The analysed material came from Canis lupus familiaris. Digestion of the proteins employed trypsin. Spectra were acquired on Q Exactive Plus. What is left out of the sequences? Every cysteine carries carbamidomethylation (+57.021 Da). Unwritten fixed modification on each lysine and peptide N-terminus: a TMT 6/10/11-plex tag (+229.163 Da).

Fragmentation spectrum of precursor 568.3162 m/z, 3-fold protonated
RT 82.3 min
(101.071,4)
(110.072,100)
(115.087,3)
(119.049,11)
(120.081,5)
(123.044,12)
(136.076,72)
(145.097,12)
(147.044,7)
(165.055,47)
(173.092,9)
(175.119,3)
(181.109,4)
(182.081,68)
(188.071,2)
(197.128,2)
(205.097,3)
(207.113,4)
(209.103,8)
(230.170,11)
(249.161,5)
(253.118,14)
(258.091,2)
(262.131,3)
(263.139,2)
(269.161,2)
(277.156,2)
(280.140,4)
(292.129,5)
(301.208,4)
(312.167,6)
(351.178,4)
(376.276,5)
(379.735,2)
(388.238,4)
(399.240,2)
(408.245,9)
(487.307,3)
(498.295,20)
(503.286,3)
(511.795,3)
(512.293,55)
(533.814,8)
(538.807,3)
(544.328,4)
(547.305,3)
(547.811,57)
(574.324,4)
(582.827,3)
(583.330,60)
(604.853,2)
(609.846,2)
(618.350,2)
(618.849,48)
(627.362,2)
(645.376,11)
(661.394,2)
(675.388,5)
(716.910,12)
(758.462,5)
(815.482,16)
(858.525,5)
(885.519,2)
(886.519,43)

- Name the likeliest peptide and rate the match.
  ASVGTLGAHAAAITAY (prob. 0.99)

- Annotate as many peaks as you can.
  182.081: y1
253.118: y2
301.208: b1
388.238: b2
487.307: b3
544.328: b4
645.376: b5
758.462: b6
815.482: b7
886.519: b8
512.293: b9++
547.811: b10++
583.330: b11++
618.849: b12++
675.388: b13++
627.362: b5-H2O
503.286: b9-H2O++
538.807: b10-H2O++
574.324: b11-H2O++
609.846: b12-H2O++
716.910: b14-H2O++
858.525: a8
145.097: int(TA-CO)
173.092: int(TA)
181.109: int(AH-CO)
209.103: int(AH)
280.140: int(AHA)
351.178: int(AHAA)
110.072: H immonium
136.076: Y immonium
230.170: cleaved tag

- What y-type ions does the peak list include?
  y1 and y2.

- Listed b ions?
  b1, b2, b3, b4, b5, b6, b7, b8, b9, b10, b11, b12 and b13.

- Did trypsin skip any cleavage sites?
  It has none.

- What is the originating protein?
  C4a anaphylatoxin (LOC481722, A0A8P0PB17), residues 1337 to 1352; number of other genes with the same peptide: 1.